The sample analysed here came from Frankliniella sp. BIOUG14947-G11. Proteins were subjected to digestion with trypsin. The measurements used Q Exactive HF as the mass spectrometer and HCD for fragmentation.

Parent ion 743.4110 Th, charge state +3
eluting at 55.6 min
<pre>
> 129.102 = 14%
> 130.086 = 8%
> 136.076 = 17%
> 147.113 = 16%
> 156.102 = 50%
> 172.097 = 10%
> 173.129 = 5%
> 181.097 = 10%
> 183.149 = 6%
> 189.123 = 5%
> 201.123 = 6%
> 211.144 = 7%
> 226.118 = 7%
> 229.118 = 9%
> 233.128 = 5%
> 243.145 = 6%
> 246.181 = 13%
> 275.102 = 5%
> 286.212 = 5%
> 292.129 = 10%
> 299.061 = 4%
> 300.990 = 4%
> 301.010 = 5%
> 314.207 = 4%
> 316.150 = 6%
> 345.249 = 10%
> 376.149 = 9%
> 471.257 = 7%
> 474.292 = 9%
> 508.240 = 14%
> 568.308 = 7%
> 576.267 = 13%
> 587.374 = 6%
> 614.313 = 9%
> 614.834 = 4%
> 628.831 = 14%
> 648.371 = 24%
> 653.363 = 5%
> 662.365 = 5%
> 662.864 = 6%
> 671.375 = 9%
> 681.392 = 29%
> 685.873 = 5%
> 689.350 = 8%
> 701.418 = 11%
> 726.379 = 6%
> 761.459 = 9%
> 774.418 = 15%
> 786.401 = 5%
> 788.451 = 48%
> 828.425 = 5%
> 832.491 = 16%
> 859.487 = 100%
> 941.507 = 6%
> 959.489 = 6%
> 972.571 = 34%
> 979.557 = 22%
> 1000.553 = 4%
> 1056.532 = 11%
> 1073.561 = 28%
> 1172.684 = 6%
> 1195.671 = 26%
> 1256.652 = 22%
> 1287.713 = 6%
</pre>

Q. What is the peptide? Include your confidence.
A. LDNKPLPYDK[Lactyl]LASNIEVVK
Estimated confidence: 90%

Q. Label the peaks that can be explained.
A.
| m/z | ion |
|---|---|
| 147.113 | y1 |
| 246.181 | y2 |
| 345.249 | y3 |
| 173.129 | y3^2+ |
| 474.292 | y4 |
| 587.374 | y5 |
| 701.418 | y6 |
| 788.451 | y7 |
| 859.487 | y8 |
| 972.571 | y9 |
| 1172.684 | y10 |
| 1287.713 | y11 |
| 774.418 | y13^2+ |
| 1000.553 | y17^2+ |
| 229.118 | b2 |
| 471.257 | b4 |
| 568.308 | b5 |
| 681.392 | b6 |
| 941.507 | b8 |
| 1056.532 | b9 |
| 1256.652 | b10 |
| 628.831 | b10^2+ |
| 129.102 | y1-H2O |
| 130.086 | y1-NH3 |
| 201.123 | a2 |
| 183.149 | int. PL-CO |
| 211.144 | int. PL |
| 243.145 | int. NK |
| 286.212 | int. K[Lactyl]L-CO |
| 314.207 | int. K[Lactyl]L |
| 316.150 | int. DK[Lactyl] |
| 376.149 | int. PYD |
| 576.267 | int. PYDK[Lactyl] |
| 689.350 | int. PYDK[Lactyl]L |
| 786.401 | int. PLPYDK[Lactyl] |
| 136.076 | immonium Y |

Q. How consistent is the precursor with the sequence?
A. The mass error is +0.5 ppm, as the calculated m/z is 743.4106.

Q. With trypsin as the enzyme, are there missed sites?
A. Zero.

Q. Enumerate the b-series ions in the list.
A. b2, b4, b5, b6, b8, b9 and b10.